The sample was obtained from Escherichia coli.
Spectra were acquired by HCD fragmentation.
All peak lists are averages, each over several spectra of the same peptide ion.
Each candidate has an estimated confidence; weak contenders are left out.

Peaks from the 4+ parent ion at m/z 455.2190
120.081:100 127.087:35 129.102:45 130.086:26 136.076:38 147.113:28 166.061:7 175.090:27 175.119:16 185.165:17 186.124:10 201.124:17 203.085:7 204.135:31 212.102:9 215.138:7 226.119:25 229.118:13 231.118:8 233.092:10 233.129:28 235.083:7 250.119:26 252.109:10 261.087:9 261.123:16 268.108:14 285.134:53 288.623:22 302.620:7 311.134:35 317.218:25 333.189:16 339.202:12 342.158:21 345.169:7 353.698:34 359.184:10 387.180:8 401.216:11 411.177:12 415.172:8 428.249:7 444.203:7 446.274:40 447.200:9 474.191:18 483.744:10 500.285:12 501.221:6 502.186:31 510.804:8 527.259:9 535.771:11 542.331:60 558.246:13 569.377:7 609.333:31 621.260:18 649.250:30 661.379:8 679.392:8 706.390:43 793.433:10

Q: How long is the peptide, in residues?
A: A total of 15 residues.

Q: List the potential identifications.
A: FHGC(cam)FVNYNHPQLGK
How sure: 99%

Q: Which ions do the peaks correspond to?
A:
mz,ion
120.081,imm F
129.102,y1-H2O
130.086,y1-NH3
136.076,imm Y
147.113,y1
186.124,y2-H2O
204.135,y2
285.134,b2
317.218,y3
339.202,internal-PQL
342.158,b3
415.172,internal-YNH
428.249,y4-NH3
474.191,a4
501.221,b12³⁺
502.186,b4
527.259,y9-NH3²⁺
535.771,y9²⁺
542.331,y5
621.260,a5
649.250,b5
679.392,y6
793.433,y7

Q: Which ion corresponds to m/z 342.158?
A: Ion b3 is the peak at m/z 342.158: the first 3 residues (FHG), charge 1+.

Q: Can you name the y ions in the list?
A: y1, y2, y3, y5, y6, y7 and y9.